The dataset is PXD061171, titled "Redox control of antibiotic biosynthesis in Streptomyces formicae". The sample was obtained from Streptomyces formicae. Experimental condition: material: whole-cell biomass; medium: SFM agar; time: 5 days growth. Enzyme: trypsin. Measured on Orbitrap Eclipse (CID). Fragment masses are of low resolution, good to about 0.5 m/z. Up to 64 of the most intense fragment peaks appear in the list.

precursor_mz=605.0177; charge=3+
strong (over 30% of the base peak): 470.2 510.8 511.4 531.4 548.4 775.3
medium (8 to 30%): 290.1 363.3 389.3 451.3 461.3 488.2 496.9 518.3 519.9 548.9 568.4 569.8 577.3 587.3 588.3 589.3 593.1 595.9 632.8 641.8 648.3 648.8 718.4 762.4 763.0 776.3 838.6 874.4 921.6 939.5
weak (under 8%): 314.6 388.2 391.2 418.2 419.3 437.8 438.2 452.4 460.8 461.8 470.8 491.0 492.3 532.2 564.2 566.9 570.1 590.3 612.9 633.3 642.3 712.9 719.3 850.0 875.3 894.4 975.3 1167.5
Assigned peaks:
290.1 y2
363.3 b4++
388.2 y7++
389.3 y3
418.2 b1
437.8 y8++
470.2 b6++
488.2 y9++
510.8 b7-H2O++
518.3 y4
519.9 b7++
531.4 b2
532.2 b2 isotope
548.4 b8++
589.3 y5
590.3 y5 isotope
593.1 y11++
612.9 b9++
641.8 y12++
648.3 b10++
712.9 b11++
718.4 y6
719.3 y6 isotope
762.4 b12++
775.3 y7
776.3 y7 isotope
838.6 b5
874.4 y8
875.3 y8 isotope
921.6 b6-H2O
939.5 b6
975.3 y9
Best candidate: [TMTpro]-LIPPLTVGEAEVDR [99%]
Mods: a TMTpro tag on the N-terminus
Formula: C75[13C]7H138N18[15N]2O25
Theoretical neutral mass: 1812.0318 Da
Intensity explained: 68%
Bond coverage: 12 of 13
Protein's organism: Streptomyces formicae
Residues the ladder does not order: D13-R14